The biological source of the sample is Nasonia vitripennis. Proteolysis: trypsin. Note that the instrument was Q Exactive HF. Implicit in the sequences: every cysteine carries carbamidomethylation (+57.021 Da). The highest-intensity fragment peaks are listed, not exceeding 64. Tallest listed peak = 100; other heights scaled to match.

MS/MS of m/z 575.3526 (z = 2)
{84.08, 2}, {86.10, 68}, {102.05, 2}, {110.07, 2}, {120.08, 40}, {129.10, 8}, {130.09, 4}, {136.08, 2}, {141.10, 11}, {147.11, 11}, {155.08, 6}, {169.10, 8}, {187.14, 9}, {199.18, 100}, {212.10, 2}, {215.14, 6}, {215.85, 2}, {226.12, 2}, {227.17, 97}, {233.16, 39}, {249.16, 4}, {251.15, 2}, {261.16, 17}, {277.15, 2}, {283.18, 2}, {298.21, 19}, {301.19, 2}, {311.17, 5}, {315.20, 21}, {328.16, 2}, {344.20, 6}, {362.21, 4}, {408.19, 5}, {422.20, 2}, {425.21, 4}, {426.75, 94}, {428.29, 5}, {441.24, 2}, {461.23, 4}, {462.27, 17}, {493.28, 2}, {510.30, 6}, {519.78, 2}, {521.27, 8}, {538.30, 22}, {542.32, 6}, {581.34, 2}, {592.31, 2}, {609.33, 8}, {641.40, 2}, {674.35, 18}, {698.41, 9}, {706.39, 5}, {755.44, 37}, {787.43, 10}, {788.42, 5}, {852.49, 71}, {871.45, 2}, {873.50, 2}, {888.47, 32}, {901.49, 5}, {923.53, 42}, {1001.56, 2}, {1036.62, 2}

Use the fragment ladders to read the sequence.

For precursor m/z 575.3526 and charge 2+: neutral mass 1148.691 Da.

Start at 19.018 (water plus a proton) and follow the y series from the C-terminus:
y1 147.11: +128.09 = K
y3 315.20: +168.09 = possibly A + P (order not shown)
y4 428.29: +113.09 = L/I
y5 542.32: +114.03 = N
y6 641.40: +99.08 = V
y7 698.41: +57.01 = G
y8 755.44: +57.03 = G
y9 852.49: +97.05 = P
y10 923.53: +71.04 = A
y11 1036.62: +113.09 = L/I
What remains between the final y ion and the whole peptide (MH+)? 113.08 = L/I

Starting from a proton (1.007), the b series reads from the N-terminus:
b2 227.17: +226.16 = a mass that would fit L/I + L/I
b3 298.21: +71.04 = A

What the steps support is LLAPGGVNL<168.09>K; they leave the rest open. L stands for leucine or isoleucine, which have the same mass.

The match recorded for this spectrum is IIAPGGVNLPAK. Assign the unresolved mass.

PA accounts for the 168.09 gap (calc. 168.090).
The peptide's calculated mass is 1148.692 Da.

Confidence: very strong, 99%
Interpreted peaks:
* 199.18 = a2
* 227.17 = b2
* 426.75 = y9++
* 852.49 = y9
* 86.10 = Imm-L/I
* 923.53 = y10
* 755.44 = y8
* 538.30 = int. PGGVNL
* 315.20 = y3
* 298.21 = b3
* 462.27 = y10++
* 141.10 = int. AP-CO
* 147.11 = y1
* 698.41 = y7
* 169.10 = int. AP
* 129.10 = y1-H2O
* 510.30 = y11-NH3++
* 542.32 = y5
* 155.08 = int. PG
* 311.17 = int. PGGV
* 428.29 = y4
* 425.21 = int. PGGVN
* 130.09 = y1-NH3
* 84.08 = Imm-K-NH3
* 212.10 = int. PGG
* 226.12 = int. APG
* 1036.62 = y11
* 328.16 = int. GGVN
* 641.40 = y6